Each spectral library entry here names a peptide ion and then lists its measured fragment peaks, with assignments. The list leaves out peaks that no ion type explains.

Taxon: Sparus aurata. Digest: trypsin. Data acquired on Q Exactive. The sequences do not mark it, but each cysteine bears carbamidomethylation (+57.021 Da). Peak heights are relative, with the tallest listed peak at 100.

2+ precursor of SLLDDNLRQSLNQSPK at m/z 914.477
129.102 (28) y1-H2O
130.086 (9) y1-NH3
147.113 (22) y1
173.129 (34) a2
201.124 (30) b2
226.155 (25) y2-H2O
227.139 (6) y2-NH3
243.109 (6) internal NQ
244.166 (100) y2
331.198 (41) y3
459.258 (6) y4
573.300 (11) y5
633.849 (7) y11-H2O++
642.854 (22) y11++
686.381 (6) y6
700.365 (25) y12++
773.412 (6) y7
814.424 (12) y14++
901.480 (7) y8
905.474 (14) precursor-H2O++
1040.543 (9) y9-NH3
1055.546 (9) b9
1227.674 (13) a11
1255.661 (14) b11
1369.709 (16) b12
1469.773 (14) a13
1497.760 (21) b13
1556.801 (18) a14
1566.791 (12) b14-H2O
1584.796 (66) b14
Assignment confidence: 0.99

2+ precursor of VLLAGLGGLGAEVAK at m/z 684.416
102.055 (16) Imm-E
129.102 (54) y1-H2O
130.086 (15) y1-NH3
143.117 (10) internal GL-CO
147.112 (28) y1
157.133 (14) internal LA-CO
171.112 (9) internal GL
185.127 (18) internal LA
185.164 (68) a2
199.179 (15) internal LL-CO
200.138 (7) y2-H2O
201.122 (20) y2-NH3
213.159 (100) b2
218.149 (13) y2
227.174 (14) internal LL
228.133 (11) internal GLG
229.117 (9) internal EV
242.148 (23) internal LAG
258.107 (7) internal GAE
317.217 (11) y3
326.242 (26) b3
341.217 (14) internal LGGL
355.232 (9) internal LLAG
357.174 (8) internal GAEV
426.305 (8) a5
446.258 (12) y4
454.300 (9) b5
574.316 (17) y6
744.422 (16) y8
801.441 (58) y9
914.524 (12) y10
971.546 (49) y11
1042.583 (38) y12
1155.666 (18) y13
Assignment confidence: 0.99